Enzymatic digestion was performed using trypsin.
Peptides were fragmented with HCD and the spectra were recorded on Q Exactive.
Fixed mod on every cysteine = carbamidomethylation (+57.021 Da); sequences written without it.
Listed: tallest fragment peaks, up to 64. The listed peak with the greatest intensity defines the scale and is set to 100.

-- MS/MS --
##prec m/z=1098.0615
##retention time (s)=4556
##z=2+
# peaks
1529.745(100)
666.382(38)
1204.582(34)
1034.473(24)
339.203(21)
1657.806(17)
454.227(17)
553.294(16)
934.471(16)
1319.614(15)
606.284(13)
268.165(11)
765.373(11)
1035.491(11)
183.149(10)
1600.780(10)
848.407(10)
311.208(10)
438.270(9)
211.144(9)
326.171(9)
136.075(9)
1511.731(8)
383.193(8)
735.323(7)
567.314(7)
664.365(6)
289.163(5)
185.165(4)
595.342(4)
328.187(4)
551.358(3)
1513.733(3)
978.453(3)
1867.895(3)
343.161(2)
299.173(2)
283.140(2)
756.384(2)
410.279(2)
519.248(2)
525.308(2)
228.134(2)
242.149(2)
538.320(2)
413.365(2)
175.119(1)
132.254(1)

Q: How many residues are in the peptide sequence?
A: Peptide length = 21 residues.

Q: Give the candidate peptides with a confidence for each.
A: VIDPLGAPIDGLGEIESTENR (confident, 99%)

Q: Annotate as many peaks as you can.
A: 175.119 [y1], 183.149 [internal PL-CO], 185.165 [a2], 211.144 [internal PL], 228.134 [internal GLG], 242.149 [internal LGA], 268.165 [internal PLG], 289.163 [y2], 326.171 [internal IDP], 328.187 [b3], 339.203 [internal PLGA], 343.161 [internal DGLG], 383.193 [internal DPLG], 519.248 [y4], 538.320 [b5], 553.294 [internal PIDGLG], 595.342 [b6], 606.284 [y5], 666.382 [b7], 735.323 [y6], 765.373 [y14^2], 848.407 [y7], 934.471 [y18^2], 1034.473 [y9], 1204.582 [y11], 1319.614 [y12], 1511.731 [y14-H2O], 1529.745 [y14], 1600.780 [y15], 1657.806 [y16]

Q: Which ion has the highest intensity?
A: m/z 1529.745 is assigned as y14, that is, the last 14 residues (PIDGLGEIESTENR), charge 1+.